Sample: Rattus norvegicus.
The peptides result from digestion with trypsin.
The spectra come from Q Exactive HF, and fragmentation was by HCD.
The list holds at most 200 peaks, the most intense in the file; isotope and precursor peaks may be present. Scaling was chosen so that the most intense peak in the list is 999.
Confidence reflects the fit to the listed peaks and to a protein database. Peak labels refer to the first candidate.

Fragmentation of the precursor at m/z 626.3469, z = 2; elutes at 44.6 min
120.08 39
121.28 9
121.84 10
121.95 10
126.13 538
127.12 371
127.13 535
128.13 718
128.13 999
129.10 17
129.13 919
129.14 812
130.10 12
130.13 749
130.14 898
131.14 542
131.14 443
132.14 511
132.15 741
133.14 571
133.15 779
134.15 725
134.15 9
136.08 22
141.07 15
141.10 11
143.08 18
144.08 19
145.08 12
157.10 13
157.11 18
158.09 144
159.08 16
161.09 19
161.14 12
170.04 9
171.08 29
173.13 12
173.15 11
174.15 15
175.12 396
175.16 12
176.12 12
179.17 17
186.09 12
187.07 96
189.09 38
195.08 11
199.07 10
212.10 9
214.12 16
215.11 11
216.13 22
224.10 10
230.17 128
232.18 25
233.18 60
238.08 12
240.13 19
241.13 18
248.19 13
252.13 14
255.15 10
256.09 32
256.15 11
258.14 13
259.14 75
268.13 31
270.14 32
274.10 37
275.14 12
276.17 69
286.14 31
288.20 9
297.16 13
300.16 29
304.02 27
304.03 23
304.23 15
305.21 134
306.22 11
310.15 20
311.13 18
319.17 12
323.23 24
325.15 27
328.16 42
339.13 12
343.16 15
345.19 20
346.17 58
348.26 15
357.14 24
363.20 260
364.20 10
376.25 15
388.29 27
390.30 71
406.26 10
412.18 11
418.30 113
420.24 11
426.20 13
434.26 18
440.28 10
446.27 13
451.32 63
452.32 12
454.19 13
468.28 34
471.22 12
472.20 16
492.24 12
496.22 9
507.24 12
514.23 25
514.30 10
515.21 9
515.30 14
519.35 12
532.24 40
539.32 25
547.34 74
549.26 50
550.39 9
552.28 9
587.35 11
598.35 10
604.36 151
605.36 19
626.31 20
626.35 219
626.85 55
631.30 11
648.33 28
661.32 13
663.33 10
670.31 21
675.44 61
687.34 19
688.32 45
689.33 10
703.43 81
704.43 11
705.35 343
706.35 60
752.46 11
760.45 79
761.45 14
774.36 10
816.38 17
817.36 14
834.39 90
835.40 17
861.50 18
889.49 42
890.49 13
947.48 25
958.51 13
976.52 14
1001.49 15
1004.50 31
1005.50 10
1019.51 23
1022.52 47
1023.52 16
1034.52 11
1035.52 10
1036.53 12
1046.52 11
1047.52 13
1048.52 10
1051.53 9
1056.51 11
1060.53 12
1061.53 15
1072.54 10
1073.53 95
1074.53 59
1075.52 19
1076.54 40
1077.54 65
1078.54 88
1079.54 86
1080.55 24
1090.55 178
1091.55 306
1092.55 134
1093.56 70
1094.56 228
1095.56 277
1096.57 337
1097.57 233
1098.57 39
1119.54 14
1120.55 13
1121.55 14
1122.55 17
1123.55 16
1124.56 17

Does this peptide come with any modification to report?
Yes - a TMTpro tag on the N-terminus.

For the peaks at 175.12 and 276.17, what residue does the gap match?
Between the peaks lies a gap of 101.05, matching threonine (T), for which the residue mass is 101.05.

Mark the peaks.
175.12,y1 +R
276.17,y2 +T
363.20,y3 +S
492.24,y4 +E
549.26,y5 +G
648.33,y6 +V
705.35,y7 +G
834.39,y8 +E
418.30,b1 +[TMTpro]-L
547.34,b2 +E
604.36,b3 +G
703.43,b4 +V
760.45,b5 +G
889.49,b6 +E
976.52,b7 +S
157.11,y1-H2O
158.09,y1-NH3
259.14,y2-NH3
345.19,y3-H2O
346.17,y3-NH3
532.24,y5-NH3
631.30,y6-NH3
687.34,y7-H2O
688.32,y7-NH3
816.38,y8-H2O
817.36,y8-NH3
958.51,b7-H2O
390.30,a1
519.35,a2
675.44,a4
861.50,a6
626.35,precursor++
214.12,int. GVG
256.09,int. GES-H2O
268.13,int. EGV-H2O
274.10,int. GES
286.14,int. EGV
343.16,int. EGVG
305.21,intact tag
126.13,reporter
127.12,reporter
127.13,reporter
128.13,reporter
128.13,reporter
129.13,reporter
129.14,reporter
130.13,reporter
130.14,reporter
131.14,reporter
131.14,reporter
132.14,reporter
132.15,reporter
133.14,reporter
133.15,reporter
134.15,reporter
134.15,reporter
176.12,y1 13C
306.22,intact tag 13C
364.20,y3 13C
605.36,b3 13C
626.85,precursor++ 13C
689.33,y7-NH3 13C
704.43,b4 13C
706.35,y7 13C
761.45,b5 13C
835.40,y8 13C
890.49,b6 13C

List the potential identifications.
[TMTpro]-LEGVGESTR, probability 99%

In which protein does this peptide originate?
NADPH:adrenodoxin oxidoreductase, mitochondrial (Fdxr, P56522), residues 336 to 344.

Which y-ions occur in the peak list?
y1, y2, y3, y4, y5, y6, y7 and y8.

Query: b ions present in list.
b1, b2, b3, b4, b5, b6 and b7.